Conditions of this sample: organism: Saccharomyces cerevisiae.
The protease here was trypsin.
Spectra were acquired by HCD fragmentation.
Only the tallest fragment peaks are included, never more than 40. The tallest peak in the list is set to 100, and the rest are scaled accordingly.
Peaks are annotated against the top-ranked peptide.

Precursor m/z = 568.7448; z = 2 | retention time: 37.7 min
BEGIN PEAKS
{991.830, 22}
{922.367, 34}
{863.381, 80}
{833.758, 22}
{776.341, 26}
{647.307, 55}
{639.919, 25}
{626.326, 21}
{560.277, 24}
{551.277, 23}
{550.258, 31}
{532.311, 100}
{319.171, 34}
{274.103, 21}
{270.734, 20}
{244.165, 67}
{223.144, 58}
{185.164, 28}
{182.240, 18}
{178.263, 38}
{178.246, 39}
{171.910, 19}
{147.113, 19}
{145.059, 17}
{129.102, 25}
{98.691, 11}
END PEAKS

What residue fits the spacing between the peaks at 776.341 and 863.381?
Measured gap 87.040 versus residue mass 87.032: a match to serine (S).

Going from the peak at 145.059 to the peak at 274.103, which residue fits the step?
The match is glutamate (E): gap 129.044, residue mass 129.043.

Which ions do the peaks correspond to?
145.059 b2+ | 274.103 b3+ | 319.171 y3+ | 647.307 y6+ | 776.341 y7+ | 863.381 y8+

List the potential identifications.
SGESEDNVSGR
Certainty: confident, 99%

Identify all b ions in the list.
b2 and b3.

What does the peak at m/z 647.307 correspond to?
Ion y6+ is the peak at m/z 647.307: the last 6 residues (DNVSGR), charge 1+.

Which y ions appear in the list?
y3, y6, y7 and y8.

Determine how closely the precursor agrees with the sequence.
Theoretical m/z = 568.7444, thus error = +0.8 ppm.